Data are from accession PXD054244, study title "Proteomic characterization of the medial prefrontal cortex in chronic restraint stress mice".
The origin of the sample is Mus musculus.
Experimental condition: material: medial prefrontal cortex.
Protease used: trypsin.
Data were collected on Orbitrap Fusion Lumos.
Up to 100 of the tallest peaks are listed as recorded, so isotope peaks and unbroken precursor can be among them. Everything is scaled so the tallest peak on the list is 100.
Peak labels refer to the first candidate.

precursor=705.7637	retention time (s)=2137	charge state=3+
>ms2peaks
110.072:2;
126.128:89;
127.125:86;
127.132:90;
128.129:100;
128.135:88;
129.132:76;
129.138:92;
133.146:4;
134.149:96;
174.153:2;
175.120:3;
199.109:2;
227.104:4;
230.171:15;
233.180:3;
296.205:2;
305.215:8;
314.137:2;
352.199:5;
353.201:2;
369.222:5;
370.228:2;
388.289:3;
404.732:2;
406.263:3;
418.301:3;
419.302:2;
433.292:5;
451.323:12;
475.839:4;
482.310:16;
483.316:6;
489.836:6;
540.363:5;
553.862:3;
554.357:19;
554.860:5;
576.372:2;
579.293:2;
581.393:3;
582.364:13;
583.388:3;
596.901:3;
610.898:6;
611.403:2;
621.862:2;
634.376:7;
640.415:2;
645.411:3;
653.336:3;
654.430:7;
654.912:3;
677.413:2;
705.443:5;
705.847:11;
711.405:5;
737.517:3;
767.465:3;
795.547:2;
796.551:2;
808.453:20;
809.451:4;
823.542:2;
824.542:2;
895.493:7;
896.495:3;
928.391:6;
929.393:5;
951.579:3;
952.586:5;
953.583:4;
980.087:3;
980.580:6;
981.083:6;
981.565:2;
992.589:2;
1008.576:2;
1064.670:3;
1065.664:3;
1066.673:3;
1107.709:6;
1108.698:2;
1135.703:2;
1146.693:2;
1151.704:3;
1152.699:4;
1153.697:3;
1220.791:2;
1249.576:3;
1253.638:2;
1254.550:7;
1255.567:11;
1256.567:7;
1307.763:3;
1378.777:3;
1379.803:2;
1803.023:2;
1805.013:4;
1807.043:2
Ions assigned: 451.323 y1 +K[+304.2071], 582.364 y2 +M, 711.405 y3 +E, 808.453 y4 +P, 404.732 y4^2, 895.493 y5 +S, 1008.576 y6 +L, 1378.777 y10, 737.517 b1 +[+304.2071]-K[+304.2071], 433.292 b3^2 +AG, 489.836 b4^2 +L, 1107.709 b5 +E, 554.357 b5^2, 1220.791 b6 +L, 610.898 b6^2, 767.465 b9^2 +SPE, 645.411 b7-18^2, 314.137 internal-SPE, 305.215 whole tag, 126.128 reporter ion, 127.125 reporter ion, 127.132 reporter ion, 128.129 reporter ion, 128.135 reporter ion, 129.132 reporter ion, 129.138 reporter ion, 133.146 reporter ion, 134.149 reporter ion, 554.860 b5^2+i, 611.403 b6^2+i, 809.451 y4+i, 896.495 y5+i
Proposed peptides:
  [+304.2071]-K[+304.2071]AGLELSPEMK[+304.2071] 0.99
Mods: a TMTpro tag on the N-terminus, a TMTpro tag on K1 and a TMTpro tag on K11 | Calculated mass: 2114.2591 Da | Precursor mass error: +4.8 ppm | Backbone bonds with an ion: 9 of 10 | Source protein: Calbindin (Calb1, P12658) | Location: 49-59 | Measured neutral mass: 2114.269 Da | Order not shown by the fragments: A2-G3